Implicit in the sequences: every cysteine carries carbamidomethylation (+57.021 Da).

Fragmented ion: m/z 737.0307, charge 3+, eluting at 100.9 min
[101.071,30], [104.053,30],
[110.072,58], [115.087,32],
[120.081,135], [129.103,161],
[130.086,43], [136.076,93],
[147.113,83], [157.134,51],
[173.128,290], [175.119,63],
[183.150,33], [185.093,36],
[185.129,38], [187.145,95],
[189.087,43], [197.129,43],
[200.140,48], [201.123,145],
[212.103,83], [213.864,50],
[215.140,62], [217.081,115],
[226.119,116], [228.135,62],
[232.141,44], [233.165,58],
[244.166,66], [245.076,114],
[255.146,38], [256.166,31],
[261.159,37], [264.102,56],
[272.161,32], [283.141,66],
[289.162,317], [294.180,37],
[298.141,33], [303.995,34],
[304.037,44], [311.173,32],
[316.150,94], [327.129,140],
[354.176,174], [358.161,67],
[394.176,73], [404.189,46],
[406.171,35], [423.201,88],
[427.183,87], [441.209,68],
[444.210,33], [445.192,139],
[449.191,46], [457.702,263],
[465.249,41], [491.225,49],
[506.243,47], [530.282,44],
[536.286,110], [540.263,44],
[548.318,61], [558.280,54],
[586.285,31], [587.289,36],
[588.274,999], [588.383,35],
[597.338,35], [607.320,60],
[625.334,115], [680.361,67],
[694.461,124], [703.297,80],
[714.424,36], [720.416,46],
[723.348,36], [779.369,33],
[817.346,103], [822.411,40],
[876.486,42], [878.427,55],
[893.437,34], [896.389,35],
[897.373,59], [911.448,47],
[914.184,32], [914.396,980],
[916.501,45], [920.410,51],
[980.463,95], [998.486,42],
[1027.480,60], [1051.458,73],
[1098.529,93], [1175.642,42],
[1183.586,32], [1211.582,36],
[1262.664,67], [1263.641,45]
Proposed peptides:
1. SIDELPQGASIAIPNDPSN[Deamidated]GGR | 0.99
Calculated monoisotopic mass: 2208.0659 Da; Error: +2.0 ppm; Share of listed intensity explained: 62%; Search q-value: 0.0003; Source protein: Lipoprotein (yaeC, A0AAI8QHT6); Position in protein: 128-149; Organism: Helicobacter cinaedi; Neutral mass: 2208.070 Da; Order not shown by the fragments: S1-I2, P6-A9, I11-A12
Peak labels:
y1: 175.119
y2: 232.141
y3: 289.162
y4: 404.189
y5: 491.225
y6: 588.274
y7: 703.297
y8: 817.346
y9: 914.396
y9++: 457.702
y10: 1027.480
b2: 201.123
b3: 316.150
b4: 445.192
b5: 558.280
b9: 911.448
b10: 998.486
y9-H2O: 896.389
y9-NH3: 897.373
y9-NH3++: 449.191
b3-H2O: 298.141
b4-H2O: 427.183
b5-H2O: 540.263
b9-H2O: 893.437
b10-H2O: 980.463
a2: 173.128
a5: 530.282
int IA-CO: 157.134
int PS: 185.093
int IA: 185.129
int PN: 212.103
int DE-CO: 217.081
int PQ: 226.119
int DE: 245.076
int ASI: 272.161
int PQG: 283.141
int PND: 327.129
int PQGA: 354.176
int IDE: 358.161
int PQGAS: 441.209
immonium Q: 101.071

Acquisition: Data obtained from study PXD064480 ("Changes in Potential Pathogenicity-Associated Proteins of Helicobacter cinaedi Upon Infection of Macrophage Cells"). Sample source (organism): Helicobacter cinaedi CCUG 18818 = ATCC BAA-847. Bacterial cells lysed in SDS/urea, reduced with DTT, alkylated with iodoacetamide, trypsin digested, StageTip desalted; nanoLC on 50 cm C18 column, Q Exactive HF-X DDA top-15 HCD; Mascot and X! Tandem search. The sample: strain: ATCC BAA-847. The enzyme used for digestion was trypsin.